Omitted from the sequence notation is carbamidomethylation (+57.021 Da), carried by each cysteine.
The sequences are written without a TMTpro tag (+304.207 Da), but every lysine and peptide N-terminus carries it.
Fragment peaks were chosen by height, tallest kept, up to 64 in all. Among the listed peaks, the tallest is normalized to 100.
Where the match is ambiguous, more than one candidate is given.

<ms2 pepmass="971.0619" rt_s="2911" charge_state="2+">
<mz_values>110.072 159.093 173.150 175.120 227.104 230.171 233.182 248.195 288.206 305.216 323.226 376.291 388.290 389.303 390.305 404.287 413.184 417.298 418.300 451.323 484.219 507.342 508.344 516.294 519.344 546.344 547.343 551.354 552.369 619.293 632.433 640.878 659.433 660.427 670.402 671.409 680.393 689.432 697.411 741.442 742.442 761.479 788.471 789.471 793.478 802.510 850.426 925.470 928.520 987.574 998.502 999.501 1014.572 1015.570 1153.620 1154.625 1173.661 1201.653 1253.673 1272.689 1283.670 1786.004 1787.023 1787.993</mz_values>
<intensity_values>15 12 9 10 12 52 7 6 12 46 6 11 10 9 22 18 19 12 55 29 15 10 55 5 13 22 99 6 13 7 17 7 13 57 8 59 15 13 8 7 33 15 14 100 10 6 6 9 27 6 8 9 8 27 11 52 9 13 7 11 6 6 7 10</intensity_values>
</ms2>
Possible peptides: {"VFELMTNLHTK": 0.99}
Modifications: only the fixed ones | Molecular formula: C76[13C]14H147N17[15N]4O23S | Precursor error: +2.2 ppm | Explained intensity: 20% | Bonds covered: 8 of 10 | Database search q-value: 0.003 | Taxon: Mus musculus | Precursor neutral mass: 1940.109 Da
Ions assigned:
451.323: y(1) +K
552.369: y(2) +T
689.432: y(3) +H
802.510: y(4) +L
404.287: b(1) +V
551.354: b(2) +F
680.393: b(3) +E
793.478: b(4) +L
671.409: y(3)-H2O
376.291: a(1)
110.072: H immonium
305.216: intact tag
Likely also present: LEIEPEWAYGK [z=2] - y(2) 508.344, b(2) 547.343, b(3) 660.427, y(4) 742.442, b(4) 789.471, y(5) 928.520, b(6) 1015.570, y(7) 1154.625, b(7) 1201.653, b(8) 1272.689, y(8) 1283.670

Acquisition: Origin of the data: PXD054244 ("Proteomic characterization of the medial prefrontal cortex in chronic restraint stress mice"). Sampled organism(s): Mus musculus. Recorded for this sample: material: medial prefrontal cortex. The digesting enzyme was trypsin. The spectra were recorded on Orbitrap Fusion Lumos.